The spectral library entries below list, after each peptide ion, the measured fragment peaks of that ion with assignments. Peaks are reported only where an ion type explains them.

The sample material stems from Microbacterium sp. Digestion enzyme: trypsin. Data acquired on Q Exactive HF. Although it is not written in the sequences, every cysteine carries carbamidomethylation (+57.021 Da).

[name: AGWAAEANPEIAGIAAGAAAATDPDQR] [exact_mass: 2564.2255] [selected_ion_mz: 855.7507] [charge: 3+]
200.10|10.2 <int. AAG>
227.10|3.1 <int. PE>
242.15|3.4 <int. IAG>
271.14|4.6 <int. AAGA>
303.18|66.1 <y2>
315.14|13.6 <b3>
358.19|3.5 <a4>
386.19|8.2 <b4>
411.23|3.5 <int. PEIA>
457.22|9.8 <b5>
498.23|3.3 <y4-NH3>
515.26|100.0 <y4>
586.26|9.8 <b6>
630.29|5.5 <y5>
657.30|9.6 <b7>
731.33|25.7 <y6>
754.32|10.3 <b8-NH3>
771.35|10.4 <b8>
802.37|28.4 <y7>
873.40|34.7 <y8>
944.45|25.1 <y9>
997.44|11.0 <b10>
1015.49|12.4 <y10>
1072.49|24.5 <y11>
1110.52|5.2 <b11>
1143.54|12.3 <y12>
1181.56|3.9 <b12>
1214.58|8.9 <y13>
1238.57|31.9 <b13>
Probability correct: 0.99